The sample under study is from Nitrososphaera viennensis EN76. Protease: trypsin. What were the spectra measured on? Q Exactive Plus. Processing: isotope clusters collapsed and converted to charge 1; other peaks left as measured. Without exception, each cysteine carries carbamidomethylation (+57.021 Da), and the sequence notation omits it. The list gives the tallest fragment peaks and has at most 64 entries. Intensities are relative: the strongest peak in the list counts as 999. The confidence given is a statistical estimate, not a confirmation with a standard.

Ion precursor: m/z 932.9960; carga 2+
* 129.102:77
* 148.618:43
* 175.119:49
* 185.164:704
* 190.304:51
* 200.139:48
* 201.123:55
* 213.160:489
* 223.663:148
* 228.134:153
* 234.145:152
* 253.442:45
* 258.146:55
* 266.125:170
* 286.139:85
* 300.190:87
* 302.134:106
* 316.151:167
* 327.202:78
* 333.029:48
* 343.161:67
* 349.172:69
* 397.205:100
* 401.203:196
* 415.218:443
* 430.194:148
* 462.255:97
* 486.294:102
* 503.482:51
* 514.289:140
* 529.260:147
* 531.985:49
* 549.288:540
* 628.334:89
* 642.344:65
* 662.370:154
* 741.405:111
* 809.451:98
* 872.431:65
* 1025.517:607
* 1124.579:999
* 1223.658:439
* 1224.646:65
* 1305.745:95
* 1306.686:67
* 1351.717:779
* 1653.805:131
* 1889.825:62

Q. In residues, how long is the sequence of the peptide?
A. Residues: 17.

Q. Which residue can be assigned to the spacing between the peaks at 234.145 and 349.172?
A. The distance between the peaks is 115.027, which fits the residue mass of aspartate (D), 115.027.

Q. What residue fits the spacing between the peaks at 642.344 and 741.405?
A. The peaks are 99.061 apart, matching valine (V) with residue mass 99.068.

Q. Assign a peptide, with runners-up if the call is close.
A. VLSDVQVVSEFISLDSK
P(correct): 99%

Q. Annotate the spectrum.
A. y1-H2O+ 129.102, a2+ 185.164, int(VQ-CO) 200.139, int(LS) 201.123, b2+ 213.160, int(VQ) 228.134, y2+ 234.145, b3+ 300.190, int(SDV) 302.134, int(LSD) 316.151, int(VQV) 327.202, int(DVQ) 343.161, y3+ 349.172, b4-H2O+ 397.205, b4+ 415.218, int(SDVQ) 430.194, y4+ 462.255, a5+ 486.294, b5+ 514.289, y5+ 549.288, b6+ 642.344, y6+ 662.370, b7+ 741.405, y7+ 809.451, y9+ 1025.517, y10+ 1124.579, y11+ 1223.658, y12+ 1351.717